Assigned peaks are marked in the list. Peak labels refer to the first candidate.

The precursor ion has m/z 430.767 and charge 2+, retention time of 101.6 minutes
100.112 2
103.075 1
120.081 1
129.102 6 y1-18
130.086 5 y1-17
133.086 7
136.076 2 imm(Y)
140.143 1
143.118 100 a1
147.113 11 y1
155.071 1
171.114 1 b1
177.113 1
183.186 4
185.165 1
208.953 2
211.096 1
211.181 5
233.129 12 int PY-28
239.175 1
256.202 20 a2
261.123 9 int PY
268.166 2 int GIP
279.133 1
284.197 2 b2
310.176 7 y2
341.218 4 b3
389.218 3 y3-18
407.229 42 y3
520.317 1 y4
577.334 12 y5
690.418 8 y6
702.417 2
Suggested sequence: [+57.0215]-ILGIPYK (confidence 0.90)
Molecular formula: C42H69N9O10 | Bonds covered: 6 of 6 | Protein: Serpin B13 (SERPINB13, Q9UIV8) | Residues: 232-238 | Protein's organism: Homo sapiens | Precursor neutral mass: 859.519 Da

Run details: The sample is from Homo sapiens. Tape-stripped stratum corneum; RapiGest extraction with sonication and heating, TCEP reduction, iodoacetamide alkylation, trypsin digestion, Oasis HLB desalting; label-free LC-MS/MS on Q Exactive. Experimental condition: material: skin stratum corneum (tape strip); clinical group: actinic keratosis lesion. The proteins underwent trypsin digestion. Data were collected with HCD fragmentation on Q Exactive.